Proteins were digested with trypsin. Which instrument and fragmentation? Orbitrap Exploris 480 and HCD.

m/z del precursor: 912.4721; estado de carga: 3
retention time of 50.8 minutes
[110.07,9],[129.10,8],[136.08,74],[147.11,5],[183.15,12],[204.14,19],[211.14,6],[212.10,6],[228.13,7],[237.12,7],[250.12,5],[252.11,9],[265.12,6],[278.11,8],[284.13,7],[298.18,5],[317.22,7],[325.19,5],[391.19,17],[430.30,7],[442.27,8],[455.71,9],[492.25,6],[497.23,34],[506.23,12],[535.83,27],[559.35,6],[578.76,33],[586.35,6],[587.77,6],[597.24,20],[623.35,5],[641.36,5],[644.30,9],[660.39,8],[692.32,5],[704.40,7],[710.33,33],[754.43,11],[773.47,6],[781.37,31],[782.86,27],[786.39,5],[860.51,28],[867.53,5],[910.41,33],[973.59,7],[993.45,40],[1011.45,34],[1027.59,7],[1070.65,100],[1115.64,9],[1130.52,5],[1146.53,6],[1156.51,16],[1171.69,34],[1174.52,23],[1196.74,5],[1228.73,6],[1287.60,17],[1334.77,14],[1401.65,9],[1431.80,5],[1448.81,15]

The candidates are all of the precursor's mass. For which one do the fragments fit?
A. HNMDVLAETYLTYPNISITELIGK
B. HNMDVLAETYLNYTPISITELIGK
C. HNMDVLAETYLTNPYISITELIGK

HNMDVLAETYLNYTPISITELIGK, listed as B. For the b and y ions, the match counts are 23 for A, 30 for B and 23 for C.

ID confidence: 99%
Ions assigned:
* 110.07 = imm H
* 129.10 = y1-18
* 136.08 = imm Y
* 147.11 = y1
* 183.15 = internal-PI-28
* 204.14 = y2
* 211.14 = internal-PI
* 228.13 = internal-LN
* 237.12 = internal-TY-28
* 250.12 = internal-NY-28
* 252.11 = b2
* 265.12 = internal-TY
* 278.11 = internal-NY
* 298.18 = internal-PIS
* 317.22 = y3
* 391.19 = b7^2
* 430.30 = y4
* 455.71 = b8^2
* 492.25 = internal-TYLN
* 497.23 = b9-18^2
* 506.23 = b9^2
* 535.83 = y10^2
* 559.35 = y5
* 578.76 = b10-18^2
* 586.35 = y11^2
* 587.77 = b10^2
* 597.24 = b5
* 644.30 = b11^2
* 660.39 = y6
* 692.32 = b6-18
* 710.33 = b6
* 773.47 = y7
* 781.37 = b7
* 782.86 = b13^2
* 860.51 = y8
* 910.41 = b8
* 973.59 = y9
* 993.45 = b9-18
* 1011.45 = b9
* 1070.65 = y10
* 1146.53 = a10
* 1156.51 = b10-18
* 1171.69 = y11
* 1174.52 = b10
* 1287.60 = b11
* 1334.77 = y12
* 1401.65 = b12
* 1431.80 = y13-17
* 1448.81 = y13